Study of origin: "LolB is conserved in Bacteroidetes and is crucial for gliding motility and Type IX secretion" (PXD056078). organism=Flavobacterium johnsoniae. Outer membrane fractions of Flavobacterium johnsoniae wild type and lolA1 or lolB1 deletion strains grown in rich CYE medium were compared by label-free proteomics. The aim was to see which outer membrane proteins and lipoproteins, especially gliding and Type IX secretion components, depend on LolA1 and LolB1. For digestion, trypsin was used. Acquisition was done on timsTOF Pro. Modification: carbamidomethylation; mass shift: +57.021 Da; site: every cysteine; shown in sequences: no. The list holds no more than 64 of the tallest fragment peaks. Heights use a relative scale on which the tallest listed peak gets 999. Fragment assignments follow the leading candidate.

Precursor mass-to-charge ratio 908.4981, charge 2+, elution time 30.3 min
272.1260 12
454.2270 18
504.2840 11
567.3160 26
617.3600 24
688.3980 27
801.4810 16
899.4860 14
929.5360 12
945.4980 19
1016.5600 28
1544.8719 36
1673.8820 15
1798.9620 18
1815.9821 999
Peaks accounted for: 504.2840 y(4) | 617.3600 y(5) +L | 688.3980 y(6) +A | 801.4810 y(7) +L | 929.5360 y(8) +Q | 1016.5600 y(9) +S | 1544.8719 y(14) | 1673.8820 y(15) +E | 272.1260 b(3) +AAE | 454.2270 b(5)-H2O | 567.3160 b(6)-H2O | 899.4860 parent-H2O++ | 1815.9821 parent
Top candidate: AAEISISQSQLALDKNK
Match probability: 99%
Could also be: none
Modified residues: none
Formula: C77H134N22O28
Precursor error: +4.3 ppm
Share of listed intensity explained: 97%
Bond coverage: 8 of 16
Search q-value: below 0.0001
Organism: Flavobacterium johnsoniae
Precursor neutral mass: 1814.982 Da
Order taken from the database: I4-Q8, D14-K17